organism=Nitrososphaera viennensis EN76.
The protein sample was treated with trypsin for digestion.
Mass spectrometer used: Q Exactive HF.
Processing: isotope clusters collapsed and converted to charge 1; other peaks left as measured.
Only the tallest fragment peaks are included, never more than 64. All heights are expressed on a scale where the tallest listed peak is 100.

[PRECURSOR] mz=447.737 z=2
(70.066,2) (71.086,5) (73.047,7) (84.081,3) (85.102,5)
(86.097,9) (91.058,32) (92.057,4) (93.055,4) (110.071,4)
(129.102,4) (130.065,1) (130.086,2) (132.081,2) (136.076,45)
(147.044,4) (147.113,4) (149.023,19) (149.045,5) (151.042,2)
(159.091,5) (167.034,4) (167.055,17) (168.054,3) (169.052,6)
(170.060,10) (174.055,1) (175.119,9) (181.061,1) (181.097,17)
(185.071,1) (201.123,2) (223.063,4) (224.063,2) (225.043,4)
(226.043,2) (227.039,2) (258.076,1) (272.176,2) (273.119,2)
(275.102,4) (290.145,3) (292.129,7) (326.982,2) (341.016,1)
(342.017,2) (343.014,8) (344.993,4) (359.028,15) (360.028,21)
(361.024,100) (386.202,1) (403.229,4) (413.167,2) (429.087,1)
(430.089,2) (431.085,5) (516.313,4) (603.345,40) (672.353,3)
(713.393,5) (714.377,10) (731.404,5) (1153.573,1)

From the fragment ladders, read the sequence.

Precursor neutral mass is 893.459 Da (m/z 447.737, charge state 2+).

y ions, from the C-terminus, starting at water plus a proton (19.018):
y1 175.119: +156.101 = R
y2 290.145: +115.026 = D
y3 403.229: +113.084 = L/I
y4 516.313: +113.084 = L/I
y5 603.345: +87.032 = S
y6 731.404: +128.059 = Q
Difference between MH+ and the last y ion: 163.06 = Y

YQSLIDR is the matched peptide, and its calculated mass is 893.461 Da. Caveat: nothing in these steps tells L from I.

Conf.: 99%
Fragment assignments: 136.076 -> imm Y; 603.345 -> y5; 714.377 -> y6-NH3; 86.097 -> imm L/I; 175.119 -> y1; 292.129 -> b2; 713.393 -> y6-H2O; 731.404 -> y6; 403.229 -> y3; 516.313 -> y4; 275.102 -> b2-NH3; 290.145 -> y2; 273.119 -> y2-NH3; 386.202 -> y3-NH3